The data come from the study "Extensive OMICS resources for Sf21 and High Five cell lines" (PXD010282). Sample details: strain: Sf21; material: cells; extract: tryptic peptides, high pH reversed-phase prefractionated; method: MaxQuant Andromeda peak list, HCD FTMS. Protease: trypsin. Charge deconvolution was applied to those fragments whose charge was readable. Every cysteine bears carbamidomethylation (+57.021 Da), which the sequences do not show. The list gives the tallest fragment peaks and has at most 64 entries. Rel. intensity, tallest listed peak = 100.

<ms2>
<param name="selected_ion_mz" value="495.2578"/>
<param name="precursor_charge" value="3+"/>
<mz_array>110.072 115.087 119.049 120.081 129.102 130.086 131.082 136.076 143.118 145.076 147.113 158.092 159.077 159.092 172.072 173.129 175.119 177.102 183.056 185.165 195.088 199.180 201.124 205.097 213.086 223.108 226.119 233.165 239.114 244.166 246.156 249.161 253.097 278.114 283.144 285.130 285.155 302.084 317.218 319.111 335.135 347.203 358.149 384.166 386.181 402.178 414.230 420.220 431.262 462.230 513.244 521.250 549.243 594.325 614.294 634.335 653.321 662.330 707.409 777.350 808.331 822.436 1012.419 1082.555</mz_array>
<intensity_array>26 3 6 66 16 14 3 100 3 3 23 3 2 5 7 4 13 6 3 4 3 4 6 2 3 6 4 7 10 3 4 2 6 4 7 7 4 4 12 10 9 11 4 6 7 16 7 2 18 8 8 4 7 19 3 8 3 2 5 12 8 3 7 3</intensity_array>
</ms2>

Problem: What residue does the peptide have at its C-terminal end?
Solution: It is lysine (K).

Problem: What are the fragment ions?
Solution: immonium H (110.07) | immonium F (120.08) | y1-H2O (129.10) | y1-NH3 (130.09) | immonium Y (136.08) | y1 (147.11) | int NG (172.07) | int TH (239.11) | int YN (278.11) | int NGL (285.16) | y3 (317.22) | int YNG (335.14) | b3-H2O (384.17) | int THF (386.18) | b3 (402.18) | y4 (431.26) | int HFLD (513.24) | a4 (521.25) | b4 (549.24) | y5 (594.33) | a5 (634.34) | b5 (662.33) | y6 (707.41) | b6 (777.35) | y7 (822.44)

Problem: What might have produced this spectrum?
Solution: YTHFLDLYNGLK, probability 0.99

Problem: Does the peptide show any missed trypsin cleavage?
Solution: Zero.

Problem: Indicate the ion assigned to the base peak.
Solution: That's immonium Y at m/z 136.076, in other words the immonium ion of tyrosine.

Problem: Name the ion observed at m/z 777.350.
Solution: m/z 777.350, ion b6, the first 6 residues (YTHFLD), charge 1+.

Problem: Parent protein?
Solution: SFRICE_026552 (LOC126911733, A0A2H1WJB5, Spodoptera frugiperda), residues 48 to 59; the same sequence is also encoded elsewhere (other genes: 1).